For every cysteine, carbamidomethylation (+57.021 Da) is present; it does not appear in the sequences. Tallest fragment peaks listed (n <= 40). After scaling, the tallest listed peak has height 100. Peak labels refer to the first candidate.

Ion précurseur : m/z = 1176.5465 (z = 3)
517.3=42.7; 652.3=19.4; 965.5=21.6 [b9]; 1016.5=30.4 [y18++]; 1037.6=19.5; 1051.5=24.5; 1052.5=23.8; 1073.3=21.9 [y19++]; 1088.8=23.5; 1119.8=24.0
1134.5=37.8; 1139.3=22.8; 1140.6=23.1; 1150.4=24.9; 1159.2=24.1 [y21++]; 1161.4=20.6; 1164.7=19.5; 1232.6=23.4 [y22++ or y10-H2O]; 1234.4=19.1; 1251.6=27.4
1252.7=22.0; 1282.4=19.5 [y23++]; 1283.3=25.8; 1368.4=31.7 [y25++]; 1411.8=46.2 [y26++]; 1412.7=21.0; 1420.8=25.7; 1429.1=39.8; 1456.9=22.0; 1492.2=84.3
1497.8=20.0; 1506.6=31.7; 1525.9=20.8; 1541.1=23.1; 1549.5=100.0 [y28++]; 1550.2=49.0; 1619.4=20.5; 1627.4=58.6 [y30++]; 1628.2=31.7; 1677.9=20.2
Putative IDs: {"NCGVN[Deamidated]CSGDVFTALIGEIASPNYPKPYPENSR": 0.65, "NCGVNCSGDVFTALIGEIASPNYPKPYPEN[Deamidated]SR": 0.05, "something else": 0.30}
Localization is not certain.
Neutral mass: 3526.618 Da

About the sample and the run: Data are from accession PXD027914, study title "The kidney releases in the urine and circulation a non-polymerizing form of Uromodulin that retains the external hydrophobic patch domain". The sample comes from Homo sapiens. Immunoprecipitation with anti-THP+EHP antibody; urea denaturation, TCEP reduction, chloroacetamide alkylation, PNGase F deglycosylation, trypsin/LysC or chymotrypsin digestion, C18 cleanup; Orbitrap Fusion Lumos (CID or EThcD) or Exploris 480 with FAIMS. Recorded for this sample: method: Orbitrap Fusion Lumos, trypsin digest, CID. The digesting enzyme was trypsin. These are CID spectra. Fragment tolerance: 0.5 m/z.